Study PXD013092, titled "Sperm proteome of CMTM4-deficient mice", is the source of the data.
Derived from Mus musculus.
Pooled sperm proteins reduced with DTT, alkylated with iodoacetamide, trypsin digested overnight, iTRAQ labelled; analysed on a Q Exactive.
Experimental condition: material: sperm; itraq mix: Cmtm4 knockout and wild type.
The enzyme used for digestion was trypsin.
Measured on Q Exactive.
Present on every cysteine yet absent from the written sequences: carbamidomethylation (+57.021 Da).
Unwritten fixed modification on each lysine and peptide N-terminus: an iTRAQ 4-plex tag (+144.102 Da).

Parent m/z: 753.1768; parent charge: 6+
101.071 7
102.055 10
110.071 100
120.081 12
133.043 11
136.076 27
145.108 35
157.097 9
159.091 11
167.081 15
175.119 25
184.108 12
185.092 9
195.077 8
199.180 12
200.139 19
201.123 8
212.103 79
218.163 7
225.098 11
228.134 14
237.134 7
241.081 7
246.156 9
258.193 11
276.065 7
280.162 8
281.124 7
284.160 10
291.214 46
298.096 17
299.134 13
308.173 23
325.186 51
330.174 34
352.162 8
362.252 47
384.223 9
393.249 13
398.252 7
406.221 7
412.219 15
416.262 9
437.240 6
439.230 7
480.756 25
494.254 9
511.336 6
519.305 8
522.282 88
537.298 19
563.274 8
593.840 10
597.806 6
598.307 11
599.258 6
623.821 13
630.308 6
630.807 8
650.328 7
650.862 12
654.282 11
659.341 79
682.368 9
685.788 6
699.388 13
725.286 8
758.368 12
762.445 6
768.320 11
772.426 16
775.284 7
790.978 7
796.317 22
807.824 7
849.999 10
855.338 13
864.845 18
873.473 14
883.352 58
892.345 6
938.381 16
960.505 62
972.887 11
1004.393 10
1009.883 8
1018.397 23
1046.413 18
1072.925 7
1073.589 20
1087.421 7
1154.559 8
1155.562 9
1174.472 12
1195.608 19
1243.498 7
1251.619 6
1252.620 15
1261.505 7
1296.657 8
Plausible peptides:
1. YWCNDYQSHSENFCHVDCQELLSPNLISTIHCAK	confident, 99%
Modifications: only the fixed ones
Elemental formula: C189[13C]6H289N53[15N]2O61S4
Calculated mass: 4513.0228 Da
Precursor error: -1.2 ppm
Protein match: Lysozyme-like protein 6 (Lyzl6, Q9DA11)
Protein positions: 81-114
Protein's organism: Mus musculus
Measured neutral mass: 4513.017 Da
Order not fixed by the main ion series: H9-E11, H15-D17, C18-Q19, E20-S23
Explained peaks: 291.21 = y1, 362.25 = y2, 522.28 = y3, 659.34 = y4, 330.17 = y4++, 772.43 = y5, 873.47 = y6, 437.24 = y6++, 960.51 = y7, 480.76 = y7++, 1073.59 = y8, 537.30 = y8++, 593.84 = y9++, 650.86 = y10++, 699.39 = y11++, 308.17 = b1, 494.25 = b2, 654.28 = b3, 768.32 = b4, 883.35 = b5, 1046.41 = b6, 1174.47 = b7, 1261.51 = b8, 807.82 = b11++, 864.85 = b12++, 938.38 = b13++, 1018.40 = b14++, 796.32 = b17+++, 892.35 = b19+++, 1243.50 = b8-H2O, 1009.88 = b14-NH3++, 157.10 = internal-SP-CO, 167.08 = internal-SP-H2O, 184.11 = internal-PN-CO, 185.09 = internal-SP, 200.14 = internal-NL-CO, 201.12 = internal-LS, 212.10 = internal-PN, 225.10 = internal-SH, 228.13 = internal-NL, 237.13 = internal-HV, 276.07 = internal-DC, 281.12 = internal-SPN-H2O, 298.10 = internal-CH, 299.13 = internal-SPN, 325.19 = internal-PNL, 352.16 = internal-HVD, 412.22 = internal-LSPN, 439.23 = internal-STIH, 101.07 = immonium Q, 102.06 = immonium E, 110.07 = immonium H, 120.08 = immonium F, 133.04 = immonium C(cam), 136.08 = immonium Y, 159.09 = immonium W, 145.11 = tag ion